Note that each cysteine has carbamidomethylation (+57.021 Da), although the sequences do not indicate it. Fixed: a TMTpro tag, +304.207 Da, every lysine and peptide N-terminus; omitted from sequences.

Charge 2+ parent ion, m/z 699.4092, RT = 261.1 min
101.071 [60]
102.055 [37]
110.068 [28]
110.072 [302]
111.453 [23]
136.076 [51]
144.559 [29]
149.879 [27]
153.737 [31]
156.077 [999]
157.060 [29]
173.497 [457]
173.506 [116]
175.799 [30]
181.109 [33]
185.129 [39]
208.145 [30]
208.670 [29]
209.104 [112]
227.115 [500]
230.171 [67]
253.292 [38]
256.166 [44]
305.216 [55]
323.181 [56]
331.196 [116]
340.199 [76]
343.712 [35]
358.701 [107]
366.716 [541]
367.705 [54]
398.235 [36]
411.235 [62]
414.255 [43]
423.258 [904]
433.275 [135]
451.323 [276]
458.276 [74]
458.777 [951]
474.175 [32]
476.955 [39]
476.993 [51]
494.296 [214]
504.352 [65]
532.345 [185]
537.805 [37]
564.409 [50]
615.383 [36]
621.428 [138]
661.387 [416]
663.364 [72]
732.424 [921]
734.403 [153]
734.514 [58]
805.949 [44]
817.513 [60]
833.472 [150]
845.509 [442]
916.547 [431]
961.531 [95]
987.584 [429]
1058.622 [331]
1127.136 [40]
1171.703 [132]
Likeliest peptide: GAVEALAAALAH
Chance of being right: 99%
Chemical formula: C56[13C]7H105N15[15N]2O18
Monoisotopic mass: 1396.7999 Da
Error: +2.8 ppm
Matched intensity: 51%
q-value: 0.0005
Protein match: Nucleolar RNA helicase 2 (Ddx21, Q9JIK5)
Residues: 678-689
Organism: Mus musculus
Neutral mass: 1396.804 Da
Order taken from the database: G1-A2
Fragment assignments: 102.055 immonium E; 110.072 immonium H; 156.077 y1; 185.129 int AL; 209.104 y2-H2O; 227.115 y2; 256.166 int ALA; 305.216 cleaved tag; 340.199 y3; 411.235 y4; 433.275 b2; 504.352 a3; 532.345 b3; 661.387 b4; 732.424 b5; 817.513 a6; 845.509 b6; 916.547 b7; 987.584 b8; 1058.622 b9; 1171.703 b10

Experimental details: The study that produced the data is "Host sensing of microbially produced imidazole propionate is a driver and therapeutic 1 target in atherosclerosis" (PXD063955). Sample species: Mus musculus. The sample was digested using trypsin. The measurements used Orbitrap Fusion as the mass spectrometer and HCD for fragmentation.